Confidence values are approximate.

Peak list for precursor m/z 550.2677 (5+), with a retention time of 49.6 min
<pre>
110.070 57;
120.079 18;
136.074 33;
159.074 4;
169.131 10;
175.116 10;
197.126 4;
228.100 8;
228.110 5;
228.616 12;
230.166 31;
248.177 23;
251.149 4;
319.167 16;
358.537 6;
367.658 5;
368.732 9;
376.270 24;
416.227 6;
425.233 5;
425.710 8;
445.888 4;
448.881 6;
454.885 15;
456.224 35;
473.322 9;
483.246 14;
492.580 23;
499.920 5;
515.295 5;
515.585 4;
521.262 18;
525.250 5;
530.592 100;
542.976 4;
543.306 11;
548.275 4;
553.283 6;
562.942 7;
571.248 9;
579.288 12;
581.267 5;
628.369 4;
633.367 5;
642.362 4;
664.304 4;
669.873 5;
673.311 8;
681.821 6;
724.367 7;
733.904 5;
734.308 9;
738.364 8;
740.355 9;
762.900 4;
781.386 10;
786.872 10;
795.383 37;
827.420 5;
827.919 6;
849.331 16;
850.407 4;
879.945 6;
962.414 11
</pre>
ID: (+229.16)-RDSFDDRGPSLNPVLDYDHGSR
Assignment confidence: almost certain, 99%
Formula: C114[13C]4H180N35[15N]O40 | Precursor mass error: -8.8 ppm | Cleavages seen: 13 of 21 | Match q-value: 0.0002
Explained peaks:
530.592	b12+++
110.070	Imm-H
795.383	b12++
456.224	y4
136.074	Imm-Y
230.166	intact tag
492.580	b11+++
120.079	Imm-F
319.167	y3
849.331	y7
454.885	b10+++
228.616	y4++
962.414	y8
786.872	b12-NH3++
169.131	internal-PV-CO
175.116	y1
734.308	y6
571.248	y5
425.710	b5++
738.364	b11++
673.311	b10-NH3++
562.942	b13+++
681.821	b10++
581.267	b8-NH3++
425.233	internal-PVLD
367.658	y6++
251.149	b2++
850.407	b5
197.126	internal-PV

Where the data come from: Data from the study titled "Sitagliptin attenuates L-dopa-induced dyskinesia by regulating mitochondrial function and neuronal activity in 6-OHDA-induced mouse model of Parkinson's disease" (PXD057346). Sample: Mus musculus. Conditions of this sample: run type: fraction series; material: striatum; mixed conditions: vehicle + L-dopa and sitagliptin + L-dopa; fraction: fraction 09. Protein digestion was performed with trypsin. Tandem mass spectra were obtained on Orbitrap Exploris 240 by means of HCD fragmentation.